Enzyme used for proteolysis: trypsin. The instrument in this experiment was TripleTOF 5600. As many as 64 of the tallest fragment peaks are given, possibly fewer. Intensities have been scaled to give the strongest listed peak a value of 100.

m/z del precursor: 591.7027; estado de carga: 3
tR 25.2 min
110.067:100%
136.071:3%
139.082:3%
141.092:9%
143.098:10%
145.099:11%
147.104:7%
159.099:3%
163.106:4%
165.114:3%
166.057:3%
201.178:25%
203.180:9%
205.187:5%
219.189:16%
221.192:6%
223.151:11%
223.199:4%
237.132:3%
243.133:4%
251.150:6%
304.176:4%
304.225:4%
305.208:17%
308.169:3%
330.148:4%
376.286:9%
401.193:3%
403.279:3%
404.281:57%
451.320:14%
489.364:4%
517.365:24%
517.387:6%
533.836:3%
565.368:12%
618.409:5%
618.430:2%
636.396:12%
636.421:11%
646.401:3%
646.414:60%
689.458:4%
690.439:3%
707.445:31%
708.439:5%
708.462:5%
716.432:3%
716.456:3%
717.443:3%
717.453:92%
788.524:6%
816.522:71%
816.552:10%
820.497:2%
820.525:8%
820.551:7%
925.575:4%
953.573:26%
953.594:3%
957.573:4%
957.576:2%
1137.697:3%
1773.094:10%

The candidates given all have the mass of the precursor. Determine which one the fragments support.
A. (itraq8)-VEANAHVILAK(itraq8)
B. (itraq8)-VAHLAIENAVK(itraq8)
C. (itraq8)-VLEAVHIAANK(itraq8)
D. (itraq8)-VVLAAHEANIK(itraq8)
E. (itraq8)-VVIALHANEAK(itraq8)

C; (itraq8)-VLEAVHIAANK(itraq8).

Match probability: 99%
What each peak is: internal LE 243.133 | internal HI 251.150 | a1 376.286 | b1 404.281 | y1 451.320 | a2 489.364 | b2 517.365 | b7^2 533.836 | y2 565.368 | a3 618.409 | y3 636.396 | b3 646.414 | y4 707.445 | b4 717.443 | a5 788.524 | b5 816.522 | y5 820.525 | a6 925.575 | b6 953.573 | y6 957.576 | b8 1137.697 | parent 1773.094